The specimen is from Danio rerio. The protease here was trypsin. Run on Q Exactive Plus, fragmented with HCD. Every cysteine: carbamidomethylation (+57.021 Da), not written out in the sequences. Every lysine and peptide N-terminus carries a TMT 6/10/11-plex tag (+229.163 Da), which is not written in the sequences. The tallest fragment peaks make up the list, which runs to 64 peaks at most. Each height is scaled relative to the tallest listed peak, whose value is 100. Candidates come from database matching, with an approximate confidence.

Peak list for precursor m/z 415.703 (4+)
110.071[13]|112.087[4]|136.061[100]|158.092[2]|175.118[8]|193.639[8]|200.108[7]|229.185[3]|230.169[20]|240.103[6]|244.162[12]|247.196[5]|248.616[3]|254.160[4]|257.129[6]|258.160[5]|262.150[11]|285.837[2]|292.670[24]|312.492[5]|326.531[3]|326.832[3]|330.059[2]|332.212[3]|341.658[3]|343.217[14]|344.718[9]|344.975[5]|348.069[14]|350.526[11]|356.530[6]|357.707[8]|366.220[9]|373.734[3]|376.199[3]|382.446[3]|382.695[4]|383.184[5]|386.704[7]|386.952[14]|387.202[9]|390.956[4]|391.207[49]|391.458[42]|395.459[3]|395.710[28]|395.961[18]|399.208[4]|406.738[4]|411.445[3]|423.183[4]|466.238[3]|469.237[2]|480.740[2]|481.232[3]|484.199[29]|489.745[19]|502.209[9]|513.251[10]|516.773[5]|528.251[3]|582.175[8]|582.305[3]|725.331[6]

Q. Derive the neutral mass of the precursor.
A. (m/z − 1.00728) × 4 = 1658.783 Da.

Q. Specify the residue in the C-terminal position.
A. R (arginine).

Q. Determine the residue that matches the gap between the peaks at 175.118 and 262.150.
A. The observed gap, 87.032, agrees with the residue mass of serine (S), 87.032.

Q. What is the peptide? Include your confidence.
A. RES[+79.9663]PRPDNHSR
Confidence: very strong, 99%

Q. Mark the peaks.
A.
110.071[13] [immonium H]|112.087[4] [immonium R-NH3]|136.061[100] [?]|158.092[2] [y_1-NH3]|175.118[8] [y_1]|193.639[8] [b_1++]|200.108[7] [y_3++]|229.185[3] [?]|230.169[20] [tag ion]|240.103[6] [?]|244.162[12] [?]|247.196[5] [?]|248.616[3] [y_4-NH3++]|254.160[4] [?]|257.129[6] [y_4++]|258.160[5] [b_2++]|262.150[11] [y_2]|285.837[2] [?]|292.670[24] [b_3-H3PO4++]|312.492[5] [b_5+++]|326.531[3] [?]|326.832[3] [y_8+++]|330.059[2] [?]|332.212[3] [?]|341.658[3] [b_3++]|343.217[14] [?]|344.718[9] [?]|344.975[5] [?]|348.069[14] [?]|350.526[11] [?]|356.530[6] [?]|357.707[8] [?]|366.220[9] [?]|373.734[3] [?]|376.199[3] [?]|382.446[3] [?]|382.695[4] [?]|383.184[5] [b_7+++]|386.704[7] [?]|386.952[14] [?]|387.202[9] [?]|390.956[4] [?]|391.207[49] [parent-H3PO4++++]|391.458[42] [parent-H3PO4++++ M+1]|395.459[3] [?]|395.710[28] [?]|395.961[18] [?]|399.208[4] [y_3]|406.738[4] [?]|411.445[3] [parent-NH3++++]|423.183[4] [?]|466.238[3] [PRPD internal]|469.237[2] [?]|480.740[2] [y_8-H2O++]|481.232[3] [y_8-NH3++]|484.199[29] [?]|489.745[19] [y_8++]|502.209[9] [?]|513.251[10] [y_4]|516.773[5] [?]|528.251[3] [?]|582.175[8] [?]|582.305[3] [b_8-H3PO4++]|725.331[6] [y_6]

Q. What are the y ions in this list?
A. y1, y2, y3, y4, y6 and y8.